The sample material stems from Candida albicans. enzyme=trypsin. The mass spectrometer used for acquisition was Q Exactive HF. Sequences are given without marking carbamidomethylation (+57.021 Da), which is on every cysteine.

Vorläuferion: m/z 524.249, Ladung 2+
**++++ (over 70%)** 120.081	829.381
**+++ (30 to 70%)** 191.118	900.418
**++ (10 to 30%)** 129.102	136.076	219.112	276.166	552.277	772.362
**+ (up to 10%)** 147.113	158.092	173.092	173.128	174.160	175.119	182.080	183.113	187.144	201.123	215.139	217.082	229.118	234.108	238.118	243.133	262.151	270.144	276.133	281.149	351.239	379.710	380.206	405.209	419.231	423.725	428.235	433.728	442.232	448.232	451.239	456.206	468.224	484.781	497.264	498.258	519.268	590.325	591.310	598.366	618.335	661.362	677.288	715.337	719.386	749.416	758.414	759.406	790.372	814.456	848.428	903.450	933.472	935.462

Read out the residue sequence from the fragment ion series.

Precursor m/z 524.249 at 2+ works out to 1046.483 Da neutral mass.

y series (read from the C-terminus; start 19.018, water plus a proton):
y1 175.119: +156.101 = R
y2 276.166: +101.047 = T
y3 405.209: +129.043 = E
y4 552.277: +147.068 = F
y5 715.337: +163.060 = Y
y6 772.362: +57.025 = G
y7 829.381: +57.019 = G
y8 900.418: +71.037 = A
MH+ - last y ion: 147.07 = F

b series, N-terminal end first, starting from the mass of a proton (1.007):
b2 219.112: +218.105 = a mass that would fit A + F
b3 276.133: +57.021 = G

Peptide: FAGGYFETR | calculated mass: 1046.482 Da.

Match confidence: 99%
Interpreted peaks:
175.119,y1
276.166,y2
405.209,y3
552.277,y4
715.337,y5
772.362,y6
829.381,y7
900.418,y8
219.112,b2
276.133,b3
158.092,y1-NH3
191.118,a2
120.081,immonium F
136.076,immonium Y